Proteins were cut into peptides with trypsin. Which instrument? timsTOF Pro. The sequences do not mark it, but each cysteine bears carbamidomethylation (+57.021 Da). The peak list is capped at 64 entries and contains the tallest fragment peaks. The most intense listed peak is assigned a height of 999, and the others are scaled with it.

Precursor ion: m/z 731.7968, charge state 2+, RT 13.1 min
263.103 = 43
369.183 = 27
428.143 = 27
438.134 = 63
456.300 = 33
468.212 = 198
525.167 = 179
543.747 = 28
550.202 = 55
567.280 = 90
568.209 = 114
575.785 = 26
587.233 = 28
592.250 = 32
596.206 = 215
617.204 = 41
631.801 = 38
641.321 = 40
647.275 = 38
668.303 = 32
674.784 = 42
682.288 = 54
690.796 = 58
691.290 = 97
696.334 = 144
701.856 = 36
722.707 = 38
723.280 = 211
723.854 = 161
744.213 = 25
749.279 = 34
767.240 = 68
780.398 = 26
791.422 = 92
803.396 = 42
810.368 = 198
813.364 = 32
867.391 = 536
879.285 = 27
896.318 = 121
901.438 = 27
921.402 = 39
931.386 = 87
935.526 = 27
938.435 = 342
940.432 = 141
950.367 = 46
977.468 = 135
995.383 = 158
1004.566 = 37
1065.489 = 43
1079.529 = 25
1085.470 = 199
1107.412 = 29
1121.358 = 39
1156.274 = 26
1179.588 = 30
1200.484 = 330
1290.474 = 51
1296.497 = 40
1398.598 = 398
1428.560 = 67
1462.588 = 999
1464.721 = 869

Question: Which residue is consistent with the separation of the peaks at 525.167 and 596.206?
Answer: Taking the difference yields 71.039, in agreement with alanine (A), residue mass 71.037.

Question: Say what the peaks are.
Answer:
1462.588  precursor
867.391  y8
938.435  y9
1200.484  y11
596.206  b5
723.280  precursor-NH3^2
1085.470  y10
468.212  y4
810.368  y7
525.167  b4
995.383  b9
696.334  y6
896.318  b8
568.209  a5
567.280  y5
931.386  b9-CH4SO
263.103  b2
803.396  y8-CH4SO
921.402  y9-NH3
879.285  b8-NH3

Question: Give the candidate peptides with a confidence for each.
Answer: DFDM[Oxidation]AGNEVSM[Oxidation]SK (0.99)

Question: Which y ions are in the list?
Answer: y4, y5, y6, y7, y8, y9, y10 and y11.

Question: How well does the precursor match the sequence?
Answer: The m/z should be 731.7949 in theory, so the error is +2.6 ppm.